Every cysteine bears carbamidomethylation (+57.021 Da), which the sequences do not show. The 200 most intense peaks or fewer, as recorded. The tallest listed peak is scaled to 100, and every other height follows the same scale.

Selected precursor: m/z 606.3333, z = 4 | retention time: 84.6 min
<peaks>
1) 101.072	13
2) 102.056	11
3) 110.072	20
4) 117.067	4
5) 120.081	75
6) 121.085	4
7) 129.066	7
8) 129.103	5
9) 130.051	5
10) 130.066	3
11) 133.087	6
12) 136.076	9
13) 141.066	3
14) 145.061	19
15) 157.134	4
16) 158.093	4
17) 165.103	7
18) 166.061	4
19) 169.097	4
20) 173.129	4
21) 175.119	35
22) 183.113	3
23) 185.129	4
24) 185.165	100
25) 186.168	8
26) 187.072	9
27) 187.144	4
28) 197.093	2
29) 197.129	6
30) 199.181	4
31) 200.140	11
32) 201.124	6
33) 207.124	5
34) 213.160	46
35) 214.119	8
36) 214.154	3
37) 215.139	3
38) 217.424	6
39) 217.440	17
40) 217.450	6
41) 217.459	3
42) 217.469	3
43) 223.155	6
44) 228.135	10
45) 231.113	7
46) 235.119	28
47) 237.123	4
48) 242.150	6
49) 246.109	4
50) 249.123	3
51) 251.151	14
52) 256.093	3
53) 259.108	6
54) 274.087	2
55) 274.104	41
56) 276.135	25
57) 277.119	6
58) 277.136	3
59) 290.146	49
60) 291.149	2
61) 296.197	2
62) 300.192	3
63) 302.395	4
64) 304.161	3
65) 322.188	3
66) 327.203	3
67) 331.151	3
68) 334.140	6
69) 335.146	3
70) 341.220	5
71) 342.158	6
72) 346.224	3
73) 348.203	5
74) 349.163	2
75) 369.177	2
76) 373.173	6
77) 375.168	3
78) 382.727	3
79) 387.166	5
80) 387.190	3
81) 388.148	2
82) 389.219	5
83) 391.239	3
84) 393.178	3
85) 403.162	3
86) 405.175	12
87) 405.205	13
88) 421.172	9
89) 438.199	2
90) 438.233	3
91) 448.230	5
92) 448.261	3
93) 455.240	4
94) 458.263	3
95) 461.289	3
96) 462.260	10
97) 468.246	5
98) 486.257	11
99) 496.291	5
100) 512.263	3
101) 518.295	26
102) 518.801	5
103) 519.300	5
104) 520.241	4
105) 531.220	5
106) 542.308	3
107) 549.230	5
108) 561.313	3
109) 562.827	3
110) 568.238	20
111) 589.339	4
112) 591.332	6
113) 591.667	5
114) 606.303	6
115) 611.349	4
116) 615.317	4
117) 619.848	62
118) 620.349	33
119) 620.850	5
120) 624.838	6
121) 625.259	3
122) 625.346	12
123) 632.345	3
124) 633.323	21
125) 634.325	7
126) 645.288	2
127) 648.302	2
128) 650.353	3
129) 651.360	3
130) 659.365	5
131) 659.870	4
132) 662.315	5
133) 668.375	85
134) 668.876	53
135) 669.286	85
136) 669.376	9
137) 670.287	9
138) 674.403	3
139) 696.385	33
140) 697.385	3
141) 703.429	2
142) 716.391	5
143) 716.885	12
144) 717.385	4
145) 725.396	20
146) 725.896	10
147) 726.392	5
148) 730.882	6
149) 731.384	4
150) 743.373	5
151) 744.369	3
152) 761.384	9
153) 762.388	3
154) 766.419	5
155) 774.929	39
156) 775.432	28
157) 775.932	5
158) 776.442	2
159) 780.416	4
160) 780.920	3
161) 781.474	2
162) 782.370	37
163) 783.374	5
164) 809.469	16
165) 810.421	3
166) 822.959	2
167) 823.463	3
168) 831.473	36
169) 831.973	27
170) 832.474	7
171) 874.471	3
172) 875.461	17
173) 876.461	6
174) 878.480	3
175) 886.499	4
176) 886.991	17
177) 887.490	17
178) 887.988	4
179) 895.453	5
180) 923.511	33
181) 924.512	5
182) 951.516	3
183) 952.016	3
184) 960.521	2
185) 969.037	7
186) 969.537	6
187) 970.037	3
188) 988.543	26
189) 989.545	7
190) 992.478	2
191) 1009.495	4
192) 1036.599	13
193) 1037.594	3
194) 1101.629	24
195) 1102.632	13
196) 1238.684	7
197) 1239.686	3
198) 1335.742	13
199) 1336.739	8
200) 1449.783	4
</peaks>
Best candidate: VLSGEFQIVNPHLLK(gg)DLTER (0.99)
Modified residues: a diglycine remnant of ubiquitin on K15
Elemental formula: C108H176N30O33
Precursor error: +1.0 ppm
Matched intensity: 66%
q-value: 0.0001
Protein match: Ribonucleoside-diphosphate reductase large subunit (RRM1, P23921)
Residues: 629-648
Species: Homo sapiens
Fragment assignments:
m/z 175.119: y1
m/z 304.161: y2
m/z 405.205: y3
m/z 518.295: y4
m/z 875.461: y6
m/z 438.233: y6 2+
m/z 988.543: y7
m/z 1101.629: y8
m/z 1238.684: y9
m/z 619.848: y9 2+
m/z 1335.742: y10
m/z 668.375: y10 2+
m/z 1449.783: y11
m/z 725.396: y11 2+
m/z 774.929: y12 2+
m/z 831.473: y13 2+
m/z 969.037: y15 2+
m/z 213.160: b2
m/z 300.192: b3
m/z 486.257: b5
m/z 633.323: b6
m/z 761.384: b7
m/z 874.471: b8
m/z 158.093: y1-NH3
m/z 542.308: y8-H2O 2+
m/z 659.365: y10-H2O 2+
m/z 716.391: y11-H2O 2+
m/z 716.885: y11-NH3 2+
m/z 766.419: y12-NH3 2+
m/z 822.959: y13-NH3 2+
m/z 960.521: y15-NH3 2+
m/z 468.246: b5-H2O
m/z 615.317: b6-H2O
m/z 743.373: b7-H2O
m/z 886.499: b15-H2O 2+
m/z 886.991: b15-NH3 2+
m/z 185.165: a2
m/z 458.263: a5
m/z 117.067: internal-SG-CO
m/z 145.061: internal-SG
m/z 173.129: internal-LS-CO
m/z 183.113: internal-LS-H2O
m/z 187.072: internal-GE
m/z 187.144: internal-LT-CO
m/z 197.129: internal-LT-H2O
m/z 201.124: internal-LS
m/z 207.124: internal-PH-CO
m/z 214.119: internal-VN
m/z 214.154: internal-QI-CO
m/z 215.139: internal-LT
m/z 223.155: internal-HL-CO
m/z 235.119: internal-PH
m/z 242.150: internal-QI
m/z 249.123: internal-EF-CO
m/z 251.151: internal-HL
m/z 256.093: internal-SGE-H2O
m/z 259.108: internal-EF-H2O
m/z 274.104: internal-SGE
m/z 276.135: internal-FQ
m/z 277.119: internal-EF
m/z 327.203: internal-IVN
m/z 334.140: internal-GEF
m/z 341.220: internal-QIV
m/z 348.203: internal-PHL
m/z 349.163: internal-NPH
m/z 387.190: internal-LSGE
m/z 389.219: internal-FQI
m/z 421.172: internal-SGEF
m/z 448.230: internal-VNPH
m/z 461.289: internal-PHLL
m/z 703.429: internal-PHLLK(gg)
m/z 101.072: imm(Q)
m/z 102.056: imm(E)
m/z 110.072: imm(H)
m/z 120.081: imm(F)
m/z 121.085: imm(F) M+1
m/z 186.168: a2 M+1
m/z 277.136: internal-FQ M+1
m/z 335.146: internal-GEF M+1
m/z 519.300: y4 M+1
m/z 620.349: y9 2+ M+1
m/z 620.850: y9 2+ M+2
m/z 634.325: b6 M+1
m/z 659.870: y10-H2O 2+ M+1
m/z 668.876: y10 2+ M+1
m/z 669.376: y10 2+ M+2
m/z 717.385: y11-NH3 2+ M+1
m/z 725.896: y11 2+ M+1
m/z 726.392: y11 2+ M+2
m/z 762.388: b7 M+1
m/z 775.432: y12 2+ M+1
m/z 775.932: y12 2+ M+2
m/z 823.463: y13-NH3 2+ M+1
m/z 831.973: y13 2+ M+1
m/z 832.474: y13 2+ M+2
m/z 876.461: y6 M+1
m/z 887.490: b15-NH3 2+ M+1
m/z 887.988: b15-NH3 2+ M+2
m/z 969.537: y15 2+ M+1
m/z 970.037: y15 2+ M+2
m/z 989.545: y7 M+1
m/z 1102.632: y8 M+1
m/z 1239.686: y9 M+1
m/z 1336.739: y10 M+1
Likely co-fragmented peptide: FGHLGLAINLITYDDR (3+), giving y2 290.146, b3 342.158, y3 405.175, b4 455.240, b5 512.263, y4 568.238, b6 625.346, y5 669.286, b7 696.385, y6 782.370, b8 809.469, y7 895.453, b9 923.511, y8 1009.495, b10 1036.599

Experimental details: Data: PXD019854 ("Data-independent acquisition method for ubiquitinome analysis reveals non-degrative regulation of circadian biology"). Derived from Homo sapiens. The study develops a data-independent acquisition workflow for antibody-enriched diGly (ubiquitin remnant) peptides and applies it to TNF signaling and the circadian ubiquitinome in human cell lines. The proteins had been digested by trypsin. Peptides were fragmented with HCD and the spectra were recorded on Q Exactive.